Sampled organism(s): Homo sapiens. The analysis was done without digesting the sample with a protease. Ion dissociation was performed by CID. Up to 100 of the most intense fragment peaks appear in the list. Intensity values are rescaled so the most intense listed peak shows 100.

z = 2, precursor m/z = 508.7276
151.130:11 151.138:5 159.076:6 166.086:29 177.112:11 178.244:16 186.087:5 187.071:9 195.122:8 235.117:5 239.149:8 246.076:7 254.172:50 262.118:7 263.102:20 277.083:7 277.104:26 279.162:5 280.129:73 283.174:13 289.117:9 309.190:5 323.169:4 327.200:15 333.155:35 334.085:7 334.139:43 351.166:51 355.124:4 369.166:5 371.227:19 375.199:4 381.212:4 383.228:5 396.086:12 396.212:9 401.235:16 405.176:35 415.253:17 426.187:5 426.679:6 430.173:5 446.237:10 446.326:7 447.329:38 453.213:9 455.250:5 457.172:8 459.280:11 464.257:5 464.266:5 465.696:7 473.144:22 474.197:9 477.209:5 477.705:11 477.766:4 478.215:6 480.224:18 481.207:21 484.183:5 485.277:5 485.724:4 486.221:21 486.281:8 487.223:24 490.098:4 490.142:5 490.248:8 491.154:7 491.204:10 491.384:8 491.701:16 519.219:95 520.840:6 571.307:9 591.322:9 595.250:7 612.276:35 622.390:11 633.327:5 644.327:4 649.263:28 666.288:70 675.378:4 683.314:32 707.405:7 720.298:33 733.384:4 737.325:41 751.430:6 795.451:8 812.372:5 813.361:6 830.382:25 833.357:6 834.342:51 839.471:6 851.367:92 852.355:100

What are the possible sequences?
DAFANFANF
Conf.: 0.99

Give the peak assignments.
a2 (159.076), y1 (166.086), internal AN (186.087), b2 (187.071), y2-H2O (262.118), y2-NH3 (263.102), y2 (280.129), y3-H2O (333.155), b3 (334.139), y3 (351.166), b4 (405.176), y4-H2O (480.224), y4-NH3 (481.207), b5 (519.219), y5-NH3 (595.250), y5 (612.276), b6-NH3 (649.263), b6 (666.288), y6 (683.314), b7-NH3 (720.298), b7 (737.325), y7-NH3 (813.361), y7 (830.382), b8-H2O (833.357), b8-NH3 (834.342), b8 (851.367)